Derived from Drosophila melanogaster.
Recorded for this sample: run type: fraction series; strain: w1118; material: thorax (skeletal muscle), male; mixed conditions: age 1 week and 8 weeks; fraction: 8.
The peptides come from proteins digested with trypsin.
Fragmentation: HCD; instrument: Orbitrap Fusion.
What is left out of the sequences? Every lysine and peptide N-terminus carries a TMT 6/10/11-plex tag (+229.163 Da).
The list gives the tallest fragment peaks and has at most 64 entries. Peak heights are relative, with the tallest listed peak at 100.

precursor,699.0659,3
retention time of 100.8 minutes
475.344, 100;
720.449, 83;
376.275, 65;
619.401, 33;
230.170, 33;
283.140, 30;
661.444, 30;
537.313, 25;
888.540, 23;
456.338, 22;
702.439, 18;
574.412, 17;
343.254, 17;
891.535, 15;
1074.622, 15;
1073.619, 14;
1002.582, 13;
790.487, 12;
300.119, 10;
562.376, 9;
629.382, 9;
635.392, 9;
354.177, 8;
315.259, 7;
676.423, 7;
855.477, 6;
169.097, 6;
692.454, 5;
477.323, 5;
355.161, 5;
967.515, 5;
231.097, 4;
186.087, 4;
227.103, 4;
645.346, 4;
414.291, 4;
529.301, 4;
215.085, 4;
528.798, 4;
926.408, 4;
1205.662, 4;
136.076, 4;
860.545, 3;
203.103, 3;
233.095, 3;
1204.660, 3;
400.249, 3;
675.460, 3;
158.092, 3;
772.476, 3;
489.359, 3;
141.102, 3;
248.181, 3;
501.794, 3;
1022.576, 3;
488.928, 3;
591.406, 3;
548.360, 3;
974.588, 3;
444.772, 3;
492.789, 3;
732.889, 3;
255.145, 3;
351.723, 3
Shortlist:
  ILYTPANAMTESVVK, near certain
Mods: only the fixed ones | Elemental formula: C89[13C]8H161N19[15N]2O27S | Share of listed intensity explained: 81% | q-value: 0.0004 | Observed mass: 2094.176 Da
Peak annotations: [(376.275, "y1"), (475.344, "y2"), (574.412, "y3"), (661.444, "y4"), (790.487, "y5"), (891.535, "y6"), (1022.576, "y7"), (343.254, "b1"), (456.338, "b2"), (619.401, "b3"), (720.449, "b4"), (888.540, "b6"), (1002.582, "b7"), (1073.619, "b8"), (1204.660, "b9"), (772.476, "y5-H2O"), (702.439, "b4-H2O"), (315.259, "a1"), (591.406, "a3"), (692.454, "a4"), (860.545, "a6"), (974.588, "a7"), (141.102, "int PA-CO"), (158.092, "int AN-CO"), (169.097, "int PA"), (186.087, "int AN"), (203.103, "int TE-CO"), (215.085, "int MT-H2O"), (231.097, "int TE"), (233.095, "int MT"), (283.140, "int PAN"), (354.177, "int PANA"), (136.076, "Y immonium"), (230.170, "intact tag"), (1074.622, "b8 M+1"), (1205.662, "b9 M+1")]